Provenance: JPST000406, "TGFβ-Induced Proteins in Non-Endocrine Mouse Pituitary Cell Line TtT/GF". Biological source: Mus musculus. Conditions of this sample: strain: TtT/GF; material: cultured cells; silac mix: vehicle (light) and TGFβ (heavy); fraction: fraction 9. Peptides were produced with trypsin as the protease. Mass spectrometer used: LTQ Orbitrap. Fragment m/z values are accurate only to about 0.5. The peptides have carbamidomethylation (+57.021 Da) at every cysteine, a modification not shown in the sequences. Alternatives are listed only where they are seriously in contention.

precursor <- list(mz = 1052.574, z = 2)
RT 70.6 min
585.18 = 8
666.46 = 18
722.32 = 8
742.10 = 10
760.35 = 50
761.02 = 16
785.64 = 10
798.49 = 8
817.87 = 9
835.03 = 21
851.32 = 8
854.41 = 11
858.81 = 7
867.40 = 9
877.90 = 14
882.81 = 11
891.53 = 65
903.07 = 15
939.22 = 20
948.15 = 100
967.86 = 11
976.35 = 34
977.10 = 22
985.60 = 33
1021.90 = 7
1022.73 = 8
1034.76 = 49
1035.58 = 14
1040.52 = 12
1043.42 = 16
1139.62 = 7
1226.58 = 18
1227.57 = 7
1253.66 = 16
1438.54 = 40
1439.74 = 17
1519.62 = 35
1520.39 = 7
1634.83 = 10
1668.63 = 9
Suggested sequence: WLAVDHENVR[Label:13C(6)]PDMVLLGK[Label:13C(6)]
Confidence in the match: high
Mods: a heavy SILAC label on R10 and a heavy SILAC label on K18
Molecular formula: C82[13C]12H150N26O26S
Bond coverage: 14 of 17
Protein: Ornithine aminotransferase, mitochondrial (Oat, P29758)
Organism: Mus musculus
Observed mass: 2103.133 Da
Residues the ladder does not order: W1-L2, P11-D12, L16-G17
Annotated peaks: 585.18 (b5) | 666.46 (y6) | 722.32 (b6) | 760.35 (y13^2+) | 785.64 (b13^2+) | 817.87 (y14^2+) | 835.03 (b14^2+) | 851.32 (b7) | 867.40 (y15^2+) | 891.53 (b15^2+) | 903.07 (y16^2+) | 948.15 (b16^2+ or b8-17) | 976.35 (b17^2+) | 1022.73 (y9-18) | 1040.52 (y9) | 1043.42 (precursor-18^2+) | 1139.62 (y10) | 1226.58 (b10) | 1227.57 (b10 isotope) | 1253.66 (y11) | 1438.54 (b12) | 1519.62 (y13) | 1634.83 (y14) | 1668.63 (b14)